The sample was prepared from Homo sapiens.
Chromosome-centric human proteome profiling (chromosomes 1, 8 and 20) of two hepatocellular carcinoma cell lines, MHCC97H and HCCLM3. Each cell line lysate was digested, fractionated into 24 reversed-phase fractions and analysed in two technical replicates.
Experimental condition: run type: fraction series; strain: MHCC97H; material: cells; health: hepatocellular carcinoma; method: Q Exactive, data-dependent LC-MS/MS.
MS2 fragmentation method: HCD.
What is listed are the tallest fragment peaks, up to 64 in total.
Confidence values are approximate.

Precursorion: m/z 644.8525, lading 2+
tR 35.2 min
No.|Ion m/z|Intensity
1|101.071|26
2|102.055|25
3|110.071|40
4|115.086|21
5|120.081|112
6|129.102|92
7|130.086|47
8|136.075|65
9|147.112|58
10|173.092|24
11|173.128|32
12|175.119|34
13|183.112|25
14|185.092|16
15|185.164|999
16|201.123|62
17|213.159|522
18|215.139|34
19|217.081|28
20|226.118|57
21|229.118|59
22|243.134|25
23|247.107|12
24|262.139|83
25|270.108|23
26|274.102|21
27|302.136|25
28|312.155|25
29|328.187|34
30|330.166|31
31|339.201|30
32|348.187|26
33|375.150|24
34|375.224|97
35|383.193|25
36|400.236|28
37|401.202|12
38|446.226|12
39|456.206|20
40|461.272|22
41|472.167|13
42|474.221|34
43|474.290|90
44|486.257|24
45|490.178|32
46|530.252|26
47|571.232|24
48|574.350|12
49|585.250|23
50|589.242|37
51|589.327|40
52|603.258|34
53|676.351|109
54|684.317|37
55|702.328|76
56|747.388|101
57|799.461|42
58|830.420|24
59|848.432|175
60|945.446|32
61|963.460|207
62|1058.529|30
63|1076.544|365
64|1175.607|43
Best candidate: IVLDTASDVLDK
Confidence: secure
PTMs: none
Calculated monoisotopic mass: 1287.6922 Da
Intensity explained: 74%
Bonds covered: 10 of 11
Protein: Talin-1 (TLN1, Q9Y490)
Position in protein: 1150-1161
Observed mass: 1287.690 Da
Labelled peaks:
147.112: y1
262.139: y2
375.224: y3
474.290: y4
676.351: y6
747.388: y7
848.432: y8
963.460: y9
1076.544: y10
1175.607: y11
213.159: b2
129.102: y1-H2O
130.086: y1-NH3
330.166: y6-NH3^2
830.420: y8-H2O
945.446: y9-H2O
1058.529: y10-H2O
185.164: a2
173.092: int TA
201.123: int LD-CO
217.081: int DT
229.118: int LD
274.102: int ASD
302.136: int SDV
328.187: int VLD
375.150: int DTAS
401.202: int LDTA